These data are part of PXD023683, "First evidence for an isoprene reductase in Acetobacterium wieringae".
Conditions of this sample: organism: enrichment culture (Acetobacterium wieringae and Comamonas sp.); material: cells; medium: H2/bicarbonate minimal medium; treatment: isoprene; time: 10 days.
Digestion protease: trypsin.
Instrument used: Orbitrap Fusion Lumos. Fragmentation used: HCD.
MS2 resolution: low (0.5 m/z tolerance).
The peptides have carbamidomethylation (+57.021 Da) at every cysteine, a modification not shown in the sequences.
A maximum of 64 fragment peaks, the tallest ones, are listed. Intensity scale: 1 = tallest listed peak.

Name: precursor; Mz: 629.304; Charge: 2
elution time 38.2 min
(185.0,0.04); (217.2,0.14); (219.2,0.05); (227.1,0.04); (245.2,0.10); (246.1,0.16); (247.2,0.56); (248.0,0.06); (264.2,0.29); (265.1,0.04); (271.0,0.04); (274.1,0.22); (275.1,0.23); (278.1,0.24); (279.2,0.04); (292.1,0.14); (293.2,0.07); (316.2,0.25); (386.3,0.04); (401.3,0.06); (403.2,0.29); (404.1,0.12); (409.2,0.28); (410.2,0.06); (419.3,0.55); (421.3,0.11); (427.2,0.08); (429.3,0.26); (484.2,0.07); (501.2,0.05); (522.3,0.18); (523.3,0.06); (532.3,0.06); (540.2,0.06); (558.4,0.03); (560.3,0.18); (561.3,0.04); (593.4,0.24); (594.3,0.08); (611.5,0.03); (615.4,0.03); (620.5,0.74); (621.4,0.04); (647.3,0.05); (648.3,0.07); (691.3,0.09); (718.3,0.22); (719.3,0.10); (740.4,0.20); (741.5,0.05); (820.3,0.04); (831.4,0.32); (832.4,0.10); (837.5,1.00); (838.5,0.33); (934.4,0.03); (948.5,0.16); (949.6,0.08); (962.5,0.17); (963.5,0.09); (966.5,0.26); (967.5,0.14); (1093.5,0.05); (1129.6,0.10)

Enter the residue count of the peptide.
It has 10 residues.

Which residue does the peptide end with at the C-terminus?
Lysine, symbol K.

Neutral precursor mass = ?
The neutral mass is 1256.593 Da, from (m/z − 1.00728) × 2.

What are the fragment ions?
y2 at 278.1, y3 at 409.2, y4 at 522.3, y5 at 593.4, y6 at 740.4, y7 at 837.5, y7^2 at 419.3, y8 at 966.5, y9 at 1129.6, b2 at 292.1, b3 at 421.3, y8-18 at 948.5, b2-18 at 274.1, b2-17 at 275.1, b3-18 at 403.2, b4-17 at 501.2, b5-18 at 647.3, b5-17 at 648.3, b6-18 at 718.3, b7-18 at 831.4, b8-18 at 962.5, b9-18 at 1093.5, a2 at 264.2, precursor-18^2 at 620.5, y3 13C at 410.2, y4 13C at 523.3, y5 13C at 594.3, y6 13C at 741.5, y7 13C at 838.5, b8-18 13C at 963.5, y8 13C at 967.5

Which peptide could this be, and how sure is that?
- QYEPFALMMK	very strong

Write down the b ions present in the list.
b2 and b3.

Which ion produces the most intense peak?
At m/z 837.5: y7, corresponding to the last 7 residues (PFALMMK), charge 1+.